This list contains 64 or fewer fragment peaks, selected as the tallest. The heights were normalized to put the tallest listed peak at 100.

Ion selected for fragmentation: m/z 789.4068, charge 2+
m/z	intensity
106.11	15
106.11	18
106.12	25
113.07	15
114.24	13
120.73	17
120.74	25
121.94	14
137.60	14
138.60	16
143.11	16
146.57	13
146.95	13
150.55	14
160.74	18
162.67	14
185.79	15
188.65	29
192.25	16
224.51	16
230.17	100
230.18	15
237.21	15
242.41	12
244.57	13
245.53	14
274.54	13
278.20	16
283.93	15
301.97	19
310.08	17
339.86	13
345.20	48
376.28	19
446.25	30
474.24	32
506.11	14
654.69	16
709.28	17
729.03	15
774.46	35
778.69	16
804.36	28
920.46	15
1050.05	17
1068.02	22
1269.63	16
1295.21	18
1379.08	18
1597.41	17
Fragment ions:
intact tag: 230.17
b1: 345.20
y1: 376.28
a2: 446.25
b2: 474.24
y5: 774.46
b5: 804.36
Peptide candidates:
1. [TMT6plex]-DENTDPATEK[TMT6plex] (0.90)
PTMs: a TMT 6/10/11-plex tag on the N-terminus and a TMT 6/10/11-plex tag on K10
Monoisotopic mass: 1576.7986 Da
Error: +0.3 ppm
Bond coverage: 4 of 9
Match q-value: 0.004
Protein match: Proteasomal ubiquitin receptor ADRM1 homolog (Rpn13, Q7K2G1)
Species: Drosophila melanogaster
Precursor neutral mass: 1576.799 Da

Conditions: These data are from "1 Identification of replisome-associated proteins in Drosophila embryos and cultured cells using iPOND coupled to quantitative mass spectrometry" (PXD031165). Origin (species): Drosophila melanogaster. Sample details: material: whole embryos; time: 3-5 h after egg laying (post-MZT); extract: iPOND streptavidin pull-down of EdU-labelled nascent chromatin; multiplexed conditions: EdU pulse and thymidine chase replicates. The peptides come from proteins digested with trypsin. The experiment used HCD for fragmentation.